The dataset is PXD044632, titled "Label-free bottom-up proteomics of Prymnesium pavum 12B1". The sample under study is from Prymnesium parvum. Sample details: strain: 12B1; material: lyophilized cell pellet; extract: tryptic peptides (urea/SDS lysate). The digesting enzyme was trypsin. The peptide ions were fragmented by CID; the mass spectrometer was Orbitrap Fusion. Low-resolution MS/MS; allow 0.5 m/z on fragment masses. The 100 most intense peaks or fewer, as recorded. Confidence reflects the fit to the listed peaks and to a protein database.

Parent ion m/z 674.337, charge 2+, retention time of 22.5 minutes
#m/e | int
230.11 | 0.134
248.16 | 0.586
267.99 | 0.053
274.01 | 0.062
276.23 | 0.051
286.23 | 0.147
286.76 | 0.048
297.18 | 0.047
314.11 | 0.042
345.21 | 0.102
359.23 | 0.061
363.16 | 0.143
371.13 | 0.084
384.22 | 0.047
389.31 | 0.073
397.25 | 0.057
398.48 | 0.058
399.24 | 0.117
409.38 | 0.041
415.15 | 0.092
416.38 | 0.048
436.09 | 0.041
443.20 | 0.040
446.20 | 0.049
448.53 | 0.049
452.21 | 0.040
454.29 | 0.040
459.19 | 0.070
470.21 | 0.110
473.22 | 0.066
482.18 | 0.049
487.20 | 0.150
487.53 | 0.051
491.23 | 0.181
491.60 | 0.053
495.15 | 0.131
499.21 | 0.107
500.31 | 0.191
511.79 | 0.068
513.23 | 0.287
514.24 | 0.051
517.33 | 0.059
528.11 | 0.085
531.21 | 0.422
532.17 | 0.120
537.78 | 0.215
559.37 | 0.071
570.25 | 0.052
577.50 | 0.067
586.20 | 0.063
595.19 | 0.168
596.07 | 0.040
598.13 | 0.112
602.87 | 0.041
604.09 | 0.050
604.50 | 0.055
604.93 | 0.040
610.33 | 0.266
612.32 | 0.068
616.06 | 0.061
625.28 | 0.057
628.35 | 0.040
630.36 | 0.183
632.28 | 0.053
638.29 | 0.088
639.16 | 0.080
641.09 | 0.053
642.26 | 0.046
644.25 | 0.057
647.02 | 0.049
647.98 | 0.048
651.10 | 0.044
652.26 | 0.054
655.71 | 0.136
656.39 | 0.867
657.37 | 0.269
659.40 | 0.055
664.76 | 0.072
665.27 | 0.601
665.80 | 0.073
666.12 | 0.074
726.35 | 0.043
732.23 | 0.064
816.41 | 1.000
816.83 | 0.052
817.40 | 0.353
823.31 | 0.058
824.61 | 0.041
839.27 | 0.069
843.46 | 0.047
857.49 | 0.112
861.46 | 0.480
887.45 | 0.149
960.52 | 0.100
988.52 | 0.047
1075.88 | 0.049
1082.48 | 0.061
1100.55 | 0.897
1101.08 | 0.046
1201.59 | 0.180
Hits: {"TGDNVEQIKDTK": "99%"}
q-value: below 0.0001; Stretches of unproven order: T1-D3, E6-Q7
Assignments:
y2-H2O: 230.11
y2: 248.16
b3: 274.01
y3-H2O: 345.21
y3: 363.16
b4-NH3: 371.13
a5: 459.19
b5-NH3: 470.21
b5: 487.20
y4: 491.23
y9^2: 537.78
y5: 604.50
precursor-H2O^2: 665.27
b7-H2O: 726.35
y7-H2O: 843.46
b8: 857.49
y7: 861.46
y8: 960.52
b10-H2O: 1082.48
b10: 1100.55
b11: 1201.59